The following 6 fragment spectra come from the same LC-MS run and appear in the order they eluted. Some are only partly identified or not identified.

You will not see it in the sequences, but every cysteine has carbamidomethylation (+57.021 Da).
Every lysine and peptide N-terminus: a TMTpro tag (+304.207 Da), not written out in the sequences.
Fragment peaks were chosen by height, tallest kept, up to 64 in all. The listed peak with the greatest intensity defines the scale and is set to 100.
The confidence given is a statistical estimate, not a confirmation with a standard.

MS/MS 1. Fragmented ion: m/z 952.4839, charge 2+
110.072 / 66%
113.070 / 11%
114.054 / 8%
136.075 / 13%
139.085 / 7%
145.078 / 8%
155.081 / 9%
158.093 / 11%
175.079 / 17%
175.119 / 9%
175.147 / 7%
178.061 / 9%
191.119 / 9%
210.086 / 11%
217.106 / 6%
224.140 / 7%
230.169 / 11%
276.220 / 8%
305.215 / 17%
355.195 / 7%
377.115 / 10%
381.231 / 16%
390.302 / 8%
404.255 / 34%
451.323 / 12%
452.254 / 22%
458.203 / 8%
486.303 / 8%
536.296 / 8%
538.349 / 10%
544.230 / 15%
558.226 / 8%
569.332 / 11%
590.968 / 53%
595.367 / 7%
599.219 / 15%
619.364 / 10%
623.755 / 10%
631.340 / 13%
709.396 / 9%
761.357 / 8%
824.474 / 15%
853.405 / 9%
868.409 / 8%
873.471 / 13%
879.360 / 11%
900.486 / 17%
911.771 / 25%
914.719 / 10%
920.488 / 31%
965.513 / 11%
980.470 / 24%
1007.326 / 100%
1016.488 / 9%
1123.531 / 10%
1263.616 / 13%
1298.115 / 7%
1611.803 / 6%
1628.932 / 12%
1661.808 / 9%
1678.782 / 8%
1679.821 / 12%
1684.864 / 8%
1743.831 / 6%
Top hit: M(+15.99)QDGNVDASQSK
Probability correct: 90%
Mass error: -3.7 ppm
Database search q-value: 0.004
Peaks accounted for: 305.215 -> intact tag; 451.323 -> y1; 452.254 -> b1; 538.349 -> y2; 631.340 -> b3-CH4SO; 824.474 -> y5; 920.488 -> parent-CH4SO++

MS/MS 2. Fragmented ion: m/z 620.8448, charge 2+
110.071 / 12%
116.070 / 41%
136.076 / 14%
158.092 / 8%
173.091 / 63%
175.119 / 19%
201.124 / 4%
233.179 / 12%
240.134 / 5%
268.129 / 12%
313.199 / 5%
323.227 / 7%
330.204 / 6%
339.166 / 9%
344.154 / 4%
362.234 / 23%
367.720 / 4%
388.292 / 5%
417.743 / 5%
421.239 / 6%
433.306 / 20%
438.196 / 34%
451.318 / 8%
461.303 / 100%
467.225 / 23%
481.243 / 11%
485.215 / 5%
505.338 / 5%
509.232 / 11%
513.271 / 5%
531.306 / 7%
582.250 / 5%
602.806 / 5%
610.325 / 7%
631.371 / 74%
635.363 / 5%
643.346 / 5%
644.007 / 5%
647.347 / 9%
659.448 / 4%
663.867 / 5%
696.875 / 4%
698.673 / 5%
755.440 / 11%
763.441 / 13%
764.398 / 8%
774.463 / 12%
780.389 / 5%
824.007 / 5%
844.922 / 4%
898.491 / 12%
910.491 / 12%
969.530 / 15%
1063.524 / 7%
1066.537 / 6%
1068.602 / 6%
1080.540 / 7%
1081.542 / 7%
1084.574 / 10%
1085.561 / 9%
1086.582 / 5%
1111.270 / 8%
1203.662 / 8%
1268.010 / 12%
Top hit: QLIDYER
Probability correct: 70%
Peaks accounted for: 136.076 -> Y immonium; 158.092 -> y1-NH3; 175.119 -> y1; 339.166 -> y5-H2O++; 467.225 -> y3; 582.250 -> y4; 659.448 -> b3; 774.463 -> b4

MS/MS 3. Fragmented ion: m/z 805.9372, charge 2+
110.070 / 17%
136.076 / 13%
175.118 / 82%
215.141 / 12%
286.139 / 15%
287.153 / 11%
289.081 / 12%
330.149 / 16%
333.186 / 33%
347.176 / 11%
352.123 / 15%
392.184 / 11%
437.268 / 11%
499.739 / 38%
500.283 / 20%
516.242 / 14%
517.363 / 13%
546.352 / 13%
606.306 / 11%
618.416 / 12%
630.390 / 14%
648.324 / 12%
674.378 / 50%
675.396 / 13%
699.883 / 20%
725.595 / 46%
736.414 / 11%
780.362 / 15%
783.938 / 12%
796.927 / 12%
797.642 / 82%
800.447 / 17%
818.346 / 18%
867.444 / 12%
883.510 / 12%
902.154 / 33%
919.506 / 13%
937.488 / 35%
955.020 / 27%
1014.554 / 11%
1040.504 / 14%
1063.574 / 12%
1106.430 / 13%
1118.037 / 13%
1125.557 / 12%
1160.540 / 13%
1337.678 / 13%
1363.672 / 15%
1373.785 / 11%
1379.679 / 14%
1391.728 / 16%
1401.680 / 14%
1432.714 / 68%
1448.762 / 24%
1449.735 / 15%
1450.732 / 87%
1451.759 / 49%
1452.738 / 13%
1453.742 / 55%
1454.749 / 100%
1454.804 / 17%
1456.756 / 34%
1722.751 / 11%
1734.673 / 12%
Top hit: ENFLEVGTLER
Probability correct: 90%
Mass error: -2.3 ppm
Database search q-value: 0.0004
Peaks accounted for: 175.118 -> y1; 500.283 -> y4-H2O; 674.378 -> y6; 796.927 -> parent-H2O++; 937.488 -> b5; 1063.574 -> y9

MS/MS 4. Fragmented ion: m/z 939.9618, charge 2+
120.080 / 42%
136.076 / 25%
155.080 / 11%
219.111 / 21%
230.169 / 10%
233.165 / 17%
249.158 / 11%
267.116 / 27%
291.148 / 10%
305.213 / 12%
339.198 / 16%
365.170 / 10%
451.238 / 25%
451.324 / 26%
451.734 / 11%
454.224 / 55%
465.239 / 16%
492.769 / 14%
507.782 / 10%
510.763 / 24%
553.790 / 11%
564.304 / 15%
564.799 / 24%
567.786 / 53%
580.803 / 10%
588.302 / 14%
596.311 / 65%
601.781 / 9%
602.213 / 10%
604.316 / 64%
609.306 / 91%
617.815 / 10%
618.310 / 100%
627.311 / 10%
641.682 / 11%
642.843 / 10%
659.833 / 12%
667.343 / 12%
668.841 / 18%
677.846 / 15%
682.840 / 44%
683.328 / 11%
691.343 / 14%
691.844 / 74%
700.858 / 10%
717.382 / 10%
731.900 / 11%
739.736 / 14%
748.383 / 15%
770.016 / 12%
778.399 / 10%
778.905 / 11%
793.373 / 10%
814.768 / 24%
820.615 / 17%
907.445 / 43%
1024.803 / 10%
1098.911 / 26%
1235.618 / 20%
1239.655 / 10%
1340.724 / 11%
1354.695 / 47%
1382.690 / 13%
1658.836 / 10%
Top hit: RDESDINTFIYMA
Probability correct: 98%
Mass error: -3.4 ppm
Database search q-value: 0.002
Peaks accounted for: 120.080 -> F immonium; 136.076 -> Y immonium; 305.213 -> intact tag; 510.763 -> b6++; 567.786 -> b7++; 609.306 -> b8-H2O++; 618.310 -> b8++; 682.840 -> b9-H2O++; 683.328 -> b9-NH3++; 691.844 -> b9++; 748.383 -> b10++; 907.445 -> b5; 1235.618 -> b8; 1382.690 -> b9; 1658.836 -> b11

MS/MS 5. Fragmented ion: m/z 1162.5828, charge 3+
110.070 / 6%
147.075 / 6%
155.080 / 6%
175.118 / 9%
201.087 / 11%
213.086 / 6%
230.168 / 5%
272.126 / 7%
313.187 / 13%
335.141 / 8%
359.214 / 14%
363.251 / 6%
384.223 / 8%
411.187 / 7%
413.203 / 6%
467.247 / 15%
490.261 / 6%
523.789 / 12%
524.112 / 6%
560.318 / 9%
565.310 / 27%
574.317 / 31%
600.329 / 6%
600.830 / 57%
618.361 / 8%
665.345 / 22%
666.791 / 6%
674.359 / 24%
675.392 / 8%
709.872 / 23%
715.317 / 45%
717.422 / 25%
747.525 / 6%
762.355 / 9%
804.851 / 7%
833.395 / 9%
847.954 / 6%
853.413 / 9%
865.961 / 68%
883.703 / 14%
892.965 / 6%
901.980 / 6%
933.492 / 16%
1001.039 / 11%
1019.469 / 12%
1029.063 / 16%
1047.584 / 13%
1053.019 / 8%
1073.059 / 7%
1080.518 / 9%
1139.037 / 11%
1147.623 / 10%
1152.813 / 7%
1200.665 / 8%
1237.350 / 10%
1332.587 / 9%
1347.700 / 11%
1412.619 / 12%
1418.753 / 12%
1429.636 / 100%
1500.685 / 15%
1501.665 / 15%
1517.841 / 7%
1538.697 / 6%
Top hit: QNAVTDLTAEAVNVAIAAPPSEGEANAELCR
Probability correct: 90%
Mass error: -4.7 ppm
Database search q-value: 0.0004
Peaks accounted for: 175.118 -> y1; 272.126 -> internal-AEA; 313.187 -> internal-VNV; 384.223 -> internal-AVNV; 411.187 -> internal-PPSE; 618.361 -> b3; 666.791 -> y12++; 715.317 -> y13++; 717.422 -> b4; 762.355 -> y6; 833.395 -> y7; 933.492 -> b6; 1019.469 -> y9; 1147.623 -> b8; 1200.665 -> b9-H2O; 1332.587 -> y12; 1347.700 -> b10; 1412.619 -> y13-NH3; 1418.753 -> b11; 1429.636 -> y13; 1500.685 -> y14; 1517.841 -> b12

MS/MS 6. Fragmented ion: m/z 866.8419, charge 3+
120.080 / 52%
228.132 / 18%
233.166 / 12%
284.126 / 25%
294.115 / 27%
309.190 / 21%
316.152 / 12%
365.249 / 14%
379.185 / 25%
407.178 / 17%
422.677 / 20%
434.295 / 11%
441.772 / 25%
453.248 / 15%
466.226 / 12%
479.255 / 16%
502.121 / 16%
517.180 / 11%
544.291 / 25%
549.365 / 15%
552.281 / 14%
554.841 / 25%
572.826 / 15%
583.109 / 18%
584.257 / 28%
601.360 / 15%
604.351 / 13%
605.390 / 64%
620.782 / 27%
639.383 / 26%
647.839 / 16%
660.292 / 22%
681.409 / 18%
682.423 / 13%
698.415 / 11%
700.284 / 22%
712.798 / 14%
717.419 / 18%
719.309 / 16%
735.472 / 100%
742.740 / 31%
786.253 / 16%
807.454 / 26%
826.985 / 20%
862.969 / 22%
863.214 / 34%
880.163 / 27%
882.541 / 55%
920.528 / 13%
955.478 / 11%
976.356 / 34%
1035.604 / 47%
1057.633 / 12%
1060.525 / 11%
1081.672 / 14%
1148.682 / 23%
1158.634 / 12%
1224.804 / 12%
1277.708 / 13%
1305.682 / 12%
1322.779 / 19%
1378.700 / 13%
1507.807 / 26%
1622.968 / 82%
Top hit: LFGLFLNNVQLGPSLTEK
Probability correct: 90%
Mass error: -1.5 ppm
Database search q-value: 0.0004
Peaks accounted for: 120.080 -> F immonium; 434.295 -> y1-NH3; 681.409 -> y3; 735.472 -> b4; 882.541 -> b5; 1035.604 -> y7; 1148.682 -> y8; 1322.779 -> b9

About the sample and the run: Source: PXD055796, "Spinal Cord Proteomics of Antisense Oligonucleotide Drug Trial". organism=Homo sapiens. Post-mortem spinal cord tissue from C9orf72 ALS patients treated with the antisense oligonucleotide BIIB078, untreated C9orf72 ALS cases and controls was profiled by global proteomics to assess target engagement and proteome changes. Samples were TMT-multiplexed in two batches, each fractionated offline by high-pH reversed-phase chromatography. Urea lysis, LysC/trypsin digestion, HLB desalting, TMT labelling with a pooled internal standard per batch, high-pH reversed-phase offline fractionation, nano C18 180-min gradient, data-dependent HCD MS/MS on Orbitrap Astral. Conditions of this sample: run type: fraction series; material: spinal cord tissue; extract: high-pH reversed-phase peptide fraction; fraction: 62. The digestion used trypsin. Run on Orbitrap Astral, fragmented with HCD.